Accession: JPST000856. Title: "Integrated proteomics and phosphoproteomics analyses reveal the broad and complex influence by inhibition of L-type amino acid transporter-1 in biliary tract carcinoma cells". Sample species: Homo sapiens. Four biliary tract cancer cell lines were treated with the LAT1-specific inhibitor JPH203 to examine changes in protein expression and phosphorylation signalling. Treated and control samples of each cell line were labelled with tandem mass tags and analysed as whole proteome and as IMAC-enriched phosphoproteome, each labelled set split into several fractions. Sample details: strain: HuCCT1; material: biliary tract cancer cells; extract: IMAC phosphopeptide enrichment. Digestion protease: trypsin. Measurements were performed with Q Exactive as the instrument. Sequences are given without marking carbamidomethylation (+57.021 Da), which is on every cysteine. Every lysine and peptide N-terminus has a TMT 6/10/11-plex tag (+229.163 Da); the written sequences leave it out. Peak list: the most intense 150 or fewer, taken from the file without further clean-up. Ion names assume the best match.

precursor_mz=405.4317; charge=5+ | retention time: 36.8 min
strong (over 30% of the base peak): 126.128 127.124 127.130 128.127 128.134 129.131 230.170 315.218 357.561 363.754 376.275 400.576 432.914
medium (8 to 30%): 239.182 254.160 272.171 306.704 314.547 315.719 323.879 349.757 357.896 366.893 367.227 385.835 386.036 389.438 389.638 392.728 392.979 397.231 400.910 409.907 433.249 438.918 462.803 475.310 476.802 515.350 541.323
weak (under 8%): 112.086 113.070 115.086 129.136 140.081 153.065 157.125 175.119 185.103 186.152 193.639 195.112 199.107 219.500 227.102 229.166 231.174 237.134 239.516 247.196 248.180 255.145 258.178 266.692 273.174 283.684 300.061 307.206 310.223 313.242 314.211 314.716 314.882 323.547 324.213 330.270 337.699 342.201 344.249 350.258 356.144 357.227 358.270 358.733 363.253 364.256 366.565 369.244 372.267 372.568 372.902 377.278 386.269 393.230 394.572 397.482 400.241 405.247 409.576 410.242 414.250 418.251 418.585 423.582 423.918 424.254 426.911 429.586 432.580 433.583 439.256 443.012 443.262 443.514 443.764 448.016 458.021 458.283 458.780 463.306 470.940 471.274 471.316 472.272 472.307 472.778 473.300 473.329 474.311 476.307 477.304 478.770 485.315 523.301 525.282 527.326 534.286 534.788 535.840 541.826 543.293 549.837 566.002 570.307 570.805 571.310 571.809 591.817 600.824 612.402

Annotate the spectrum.
112.09 is R-NH3 immonium, 126.13 is tag reporter, 127.12 is tag reporter, 127.13 is tag reporter, 128.13 is tag reporter, 128.13 is tag reporter, 129.13 is tag reporter, 129.14 is tag reporter, 193.64 is b_1^2, 230.17 is whole tag, 231.17 is whole tag isotope, 258.18 is y_2-NH3^2, 266.69 is y_2^2, 306.70 is y_3-NH3^2, 307.21 is y_3-NH3^2 isotope, 315.22 is y_3^2, 315.72 is y_3^2 isotope, 323.88 is b_4^3, 324.21 is b_4^3 isotope, 356.14 is internal PEE, 363.75 is b_2-NH3^2, 364.26 is b_2-NH3^2 isotope, 366.89 is b_5^3, 367.23 is b_5^3 isotope, 372.27 is b_2^2, 376.28 is y_1, 377.28 is y_1 isotope, 385.84 is precursor-H3PO4^5, 386.04 is precursor-H3PO4^5 isotope, 386.27 is b_1, 409.91 is b_6^3, 410.24 is b_6^3 isotope, 414.25 is y_5-H3PO4^2, 476.31 is b_4-H2O^2, 476.80 is b_4-NH3^2, 477.30 is b_4-NH3^2 isotope, 478.77 is y_6-H3PO4^2, 485.32 is b_4^2, 515.35 is y_2-NH3, 541.32 is b_5-NH3^2, 541.83 is b_5-NH3^2 isotope, 543.29 is y_7-H3PO4^2, 549.84 is b_5^2, 591.82 is y_8-H3PO4^2, 612.40 is y_3-NH3

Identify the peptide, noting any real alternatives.
RKPEEES(ph)PRK (confident, 99%)

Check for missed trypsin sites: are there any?
2 in total, after R1 and R9.